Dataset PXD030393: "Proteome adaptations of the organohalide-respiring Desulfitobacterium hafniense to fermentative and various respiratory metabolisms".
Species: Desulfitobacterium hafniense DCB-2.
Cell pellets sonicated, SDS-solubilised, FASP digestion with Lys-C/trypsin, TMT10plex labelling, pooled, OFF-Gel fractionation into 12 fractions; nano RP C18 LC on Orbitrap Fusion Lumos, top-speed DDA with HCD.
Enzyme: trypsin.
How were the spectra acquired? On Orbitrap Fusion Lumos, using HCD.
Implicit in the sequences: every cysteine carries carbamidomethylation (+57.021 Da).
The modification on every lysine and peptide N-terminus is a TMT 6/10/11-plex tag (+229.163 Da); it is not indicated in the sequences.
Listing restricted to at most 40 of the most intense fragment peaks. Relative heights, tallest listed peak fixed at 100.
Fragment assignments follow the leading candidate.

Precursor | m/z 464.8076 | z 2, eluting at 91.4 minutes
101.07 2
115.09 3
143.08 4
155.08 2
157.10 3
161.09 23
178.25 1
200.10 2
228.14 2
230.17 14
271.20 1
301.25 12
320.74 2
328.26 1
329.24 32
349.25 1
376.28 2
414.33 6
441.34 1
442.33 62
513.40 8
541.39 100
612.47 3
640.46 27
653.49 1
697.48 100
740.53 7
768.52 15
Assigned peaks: 143.08 (y2-H2O), 157.10 (internal VG), 161.09 (y2), 200.10 (internal GAA), 228.14 (internal VGA), 230.17 (cleaved tag), 301.25 (a1), 329.24 (b1), 414.33 (a2), 442.33 (b2), 513.40 (a3), 541.39 (b3), 612.47 (a4), 640.46 (b4), 697.48 (b5), 740.53 (a6), 768.52 (b6)
Best hit: VIVVGAAA 99%
Mods: only the fixed ones
Precursor mass error: +5.4 ppm
Source protein: Putative cell wall binding repeat 2-containing protein (Dhaf_4483, B8FWI6)
Species: Desulfitobacterium hafniense